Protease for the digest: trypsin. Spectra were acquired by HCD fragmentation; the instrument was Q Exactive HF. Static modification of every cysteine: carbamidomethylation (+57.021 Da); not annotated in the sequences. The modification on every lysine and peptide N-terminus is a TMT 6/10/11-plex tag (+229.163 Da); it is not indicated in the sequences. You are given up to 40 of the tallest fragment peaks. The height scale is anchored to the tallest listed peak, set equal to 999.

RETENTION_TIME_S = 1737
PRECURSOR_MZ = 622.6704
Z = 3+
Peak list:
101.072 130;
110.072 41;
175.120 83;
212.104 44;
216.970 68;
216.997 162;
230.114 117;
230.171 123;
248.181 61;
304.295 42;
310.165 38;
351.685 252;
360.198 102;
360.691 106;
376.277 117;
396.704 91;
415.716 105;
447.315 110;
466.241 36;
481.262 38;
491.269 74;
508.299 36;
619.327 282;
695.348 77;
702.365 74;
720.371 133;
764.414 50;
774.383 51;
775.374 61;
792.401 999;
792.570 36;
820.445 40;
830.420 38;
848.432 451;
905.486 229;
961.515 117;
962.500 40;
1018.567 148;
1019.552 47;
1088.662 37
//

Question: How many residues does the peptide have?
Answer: It has 14 residues.

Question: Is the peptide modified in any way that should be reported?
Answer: No, none.

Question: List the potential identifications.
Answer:
  SSSQTQILPTQYQR | very high

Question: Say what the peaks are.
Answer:
101.072	immonium Q
175.120	y1
212.104	int(QT-H2O)
230.114	int(QT)
230.171	cleaved tag
396.704	y6++
466.241	y3
491.269	b3
619.327	b4
695.348	y5
702.365	b5-H2O
720.371	b5
774.383	y6-H2O
775.374	y6-NH3
792.401	y6
830.420	b6-H2O
848.432	b6
905.486	y7
961.515	b7
1018.567	y8

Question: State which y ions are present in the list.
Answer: y1, y3, y5, y6, y7 and y8.

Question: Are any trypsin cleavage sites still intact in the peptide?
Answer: Missed cleavages: none.

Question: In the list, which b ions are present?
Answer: b3, b4, b5, b6 and b7.